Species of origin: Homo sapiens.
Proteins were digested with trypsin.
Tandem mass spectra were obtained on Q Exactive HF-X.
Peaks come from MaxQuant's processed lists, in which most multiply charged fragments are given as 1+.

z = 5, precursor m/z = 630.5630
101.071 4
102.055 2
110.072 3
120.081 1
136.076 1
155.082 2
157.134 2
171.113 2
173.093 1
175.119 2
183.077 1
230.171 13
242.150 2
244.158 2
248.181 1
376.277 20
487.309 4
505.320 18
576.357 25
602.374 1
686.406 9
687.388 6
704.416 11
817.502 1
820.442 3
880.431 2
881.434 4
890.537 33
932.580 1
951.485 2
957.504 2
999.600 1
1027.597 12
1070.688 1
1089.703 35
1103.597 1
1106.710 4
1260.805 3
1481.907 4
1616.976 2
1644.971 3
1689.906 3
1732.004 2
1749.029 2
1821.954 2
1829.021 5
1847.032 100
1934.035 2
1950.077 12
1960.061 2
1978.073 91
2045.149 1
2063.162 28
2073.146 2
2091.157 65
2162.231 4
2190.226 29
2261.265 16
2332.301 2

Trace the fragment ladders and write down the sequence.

The precursor m/z of 630.5630 at charge 5+ translates to a neutral mass of 3147.779 Da.

For the y series, read from the C-terminus and start from water plus a proton (19.018):
y1 376.277: +357.259 = K(+229.16)
y2 505.320: +129.043 = E
y3 576.357: +71.037 = A
y4 704.416: +128.059 = Q
y5 817.502: +113.086 = L/I
What remains between the final y ion and the whole peptide (MH+)? 2331.28 = an open gap

The b ladder begins at 1.007 (a proton) and is read from the N-terminus:
b(n) 890.537: +889.530 = an open gap
b(n) 1027.597: +137.060 = H
b(n) 1481.907: +454.310 = a mass that would fit K(+229.16) + P
b(n) 1644.971: +163.064 = Y
b(n) 1732.004: +87.033 = S
b(n) 1847.032: +115.028 = D
b(n) 1978.073: +131.041 = M
b(n) 2091.157: +113.084 = L/I
b(n) 2190.226: +99.069 = V
b(n) 2261.265: +71.039 = A
b(n) 2332.301: +71.036 = A

From these steps alone: <889.530>H<454.310>YSDMLVAALQAEK(tmt). Read L as L or I.

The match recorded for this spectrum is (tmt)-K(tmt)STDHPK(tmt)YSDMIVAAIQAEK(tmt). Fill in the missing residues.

- (tmt)-K(tmt)STD: calculated 889.527, observed 889.530
- PK(tmt): calculated 454.311, observed 454.310
The peptide's calculated mass is 3147.777 Da.

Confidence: 99%
Peak labels: 101.071 -> immonium Q, 102.055 -> immonium E, 110.072 -> immonium H, 136.076 -> immonium Y, 171.113 -> int. VA, 230.171 -> tag ion, 242.150 -> int. IQ, 244.158 -> y2-H2O(2+), 376.277 -> y1, 487.309 -> y2-H2O, 505.320 -> y2, 576.357 -> y3, 686.406 -> y4-H2O, 687.388 -> y4-NH3, 704.416 -> y4, 817.502 -> y5, 820.442 -> int. PK(tmt)YSD, 890.537 -> b4, 951.485 -> int. PK(tmt)YSDM, 999.600 -> a5, 1027.597 -> b5, 1481.907 -> b7, 1616.976 -> a8, 1644.971 -> b8, 1732.004 -> b9, 1829.021 -> b10-H2O, 1847.032 -> b10, 1950.077 -> a11, 1960.061 -> b11-H2O, 1978.073 -> b11, 2063.162 -> a12, 2073.146 -> b12-H2O, 2091.157 -> b12, 2162.231 -> a13, 2190.226 -> b13, 2261.265 -> b14, 2332.301 -> b15